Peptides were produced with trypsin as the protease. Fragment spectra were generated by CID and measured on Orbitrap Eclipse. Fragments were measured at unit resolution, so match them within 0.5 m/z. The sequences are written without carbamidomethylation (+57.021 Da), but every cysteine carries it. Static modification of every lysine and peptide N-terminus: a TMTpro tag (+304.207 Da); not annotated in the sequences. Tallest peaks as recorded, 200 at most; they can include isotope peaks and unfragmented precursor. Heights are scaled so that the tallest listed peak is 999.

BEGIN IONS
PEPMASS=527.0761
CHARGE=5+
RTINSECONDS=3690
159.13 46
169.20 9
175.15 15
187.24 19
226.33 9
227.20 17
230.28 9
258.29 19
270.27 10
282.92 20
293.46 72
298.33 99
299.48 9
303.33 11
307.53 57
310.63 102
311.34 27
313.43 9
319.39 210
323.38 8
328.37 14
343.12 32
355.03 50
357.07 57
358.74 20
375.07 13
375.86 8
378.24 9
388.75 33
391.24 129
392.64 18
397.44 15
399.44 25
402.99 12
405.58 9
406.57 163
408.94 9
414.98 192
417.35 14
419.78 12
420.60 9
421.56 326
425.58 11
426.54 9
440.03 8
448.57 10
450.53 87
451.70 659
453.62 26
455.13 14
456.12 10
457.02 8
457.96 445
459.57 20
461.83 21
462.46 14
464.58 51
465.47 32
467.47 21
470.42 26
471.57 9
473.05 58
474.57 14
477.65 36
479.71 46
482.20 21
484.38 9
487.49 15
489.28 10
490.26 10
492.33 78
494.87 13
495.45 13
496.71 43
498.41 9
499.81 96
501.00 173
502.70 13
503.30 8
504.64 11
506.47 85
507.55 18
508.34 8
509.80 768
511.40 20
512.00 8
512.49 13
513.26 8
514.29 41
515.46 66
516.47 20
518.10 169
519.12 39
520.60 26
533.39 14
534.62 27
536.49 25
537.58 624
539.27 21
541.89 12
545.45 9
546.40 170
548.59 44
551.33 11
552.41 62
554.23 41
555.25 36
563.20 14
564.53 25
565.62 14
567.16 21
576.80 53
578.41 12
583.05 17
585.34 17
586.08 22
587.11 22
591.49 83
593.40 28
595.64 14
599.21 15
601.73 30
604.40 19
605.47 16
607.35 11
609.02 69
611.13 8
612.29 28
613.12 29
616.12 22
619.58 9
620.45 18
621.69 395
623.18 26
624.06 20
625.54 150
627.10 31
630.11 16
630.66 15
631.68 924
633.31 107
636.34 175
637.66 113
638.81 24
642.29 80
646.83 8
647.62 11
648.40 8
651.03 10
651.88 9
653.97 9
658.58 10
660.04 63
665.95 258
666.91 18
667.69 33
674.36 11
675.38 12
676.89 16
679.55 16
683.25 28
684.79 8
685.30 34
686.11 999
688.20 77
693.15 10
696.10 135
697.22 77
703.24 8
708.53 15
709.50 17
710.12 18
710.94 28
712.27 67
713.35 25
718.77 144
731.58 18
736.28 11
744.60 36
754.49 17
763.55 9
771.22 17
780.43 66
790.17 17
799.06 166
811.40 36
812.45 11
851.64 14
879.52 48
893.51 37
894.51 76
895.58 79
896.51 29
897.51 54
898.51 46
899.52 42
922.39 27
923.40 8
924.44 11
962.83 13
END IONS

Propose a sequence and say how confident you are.
RGEEPAEPAEPEPTEAWK [95%]

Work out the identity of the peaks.
319.39 [y2^2], 451.70 [y1], 537.58 [b7^2], 621.69 [b9^2], 631.68 [y8^2], 637.66 [y2], 638.81 [y2 M+1], 686.11 [b10^2], 696.10 [y9^2], 799.06 [b12^2]

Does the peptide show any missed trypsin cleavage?
n = 1; after R1.

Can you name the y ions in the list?
y1, y2, y8 and y9.